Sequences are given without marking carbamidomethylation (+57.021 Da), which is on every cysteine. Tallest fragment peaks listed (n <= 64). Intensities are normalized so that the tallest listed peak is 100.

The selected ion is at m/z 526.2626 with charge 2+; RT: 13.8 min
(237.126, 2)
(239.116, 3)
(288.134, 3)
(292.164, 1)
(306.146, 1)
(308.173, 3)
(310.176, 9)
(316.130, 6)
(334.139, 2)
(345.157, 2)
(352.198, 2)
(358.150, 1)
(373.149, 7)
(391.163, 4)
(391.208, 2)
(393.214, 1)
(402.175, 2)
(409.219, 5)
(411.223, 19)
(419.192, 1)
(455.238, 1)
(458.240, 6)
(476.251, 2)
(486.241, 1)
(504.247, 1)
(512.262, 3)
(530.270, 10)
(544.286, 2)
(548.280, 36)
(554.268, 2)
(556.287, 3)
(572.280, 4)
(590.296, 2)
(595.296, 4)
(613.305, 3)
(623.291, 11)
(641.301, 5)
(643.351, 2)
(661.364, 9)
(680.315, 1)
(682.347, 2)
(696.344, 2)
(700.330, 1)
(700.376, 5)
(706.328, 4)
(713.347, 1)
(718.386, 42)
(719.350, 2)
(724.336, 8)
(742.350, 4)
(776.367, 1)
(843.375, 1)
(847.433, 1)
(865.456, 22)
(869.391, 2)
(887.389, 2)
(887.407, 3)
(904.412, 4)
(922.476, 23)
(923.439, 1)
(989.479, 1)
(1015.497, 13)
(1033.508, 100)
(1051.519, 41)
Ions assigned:
  292.164 y2-H2O
  306.146 a3
  308.173 int(GIH)
  310.176 y2
  316.130 b3-H2O
  334.139 b3
  352.198 int(IHT)
  373.149 b4-H2O
  391.163 b4
  393.214 y3-H2O
  402.175 int(HTY)
  409.219 int(GIHT)
  411.223 y3
  455.238 int(FGIH)
  476.251 a5
  504.247 b5
  530.270 y4-H2O
  548.280 y4
  613.305 a6
  623.291 b6-H2O
  641.301 b6
  643.351 y5-H2O
  661.364 y5
  700.376 y6-H2O
  718.386 y6
  724.336 b7-H2O
  742.350 b7
  865.456 y7
  887.407 b8-H2O
  922.476 y8
  1051.519 prec
Potential peptides:
1. EGFGIHTYK (99%)
Modifications: none; Molecular formula: C49H70N12O14; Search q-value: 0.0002; Protein match: Catalase (Amuc_2070, B2UPA8); Position in protein: 268-276; Order not shown by the fragments: Y8-K9

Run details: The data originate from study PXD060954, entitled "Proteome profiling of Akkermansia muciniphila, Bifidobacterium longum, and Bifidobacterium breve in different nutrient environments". The biological material was derived from Akkermansia muciniphila ATCC BAA-835. Recorded for this sample: strain: ATCC BAA-835; treatment: monoculture; medium: BHI base medium; material: cell pellet; time: 24 h. Enzyme used for proteolysis: trypsin. The spectra were recorded on timsTOF Pro.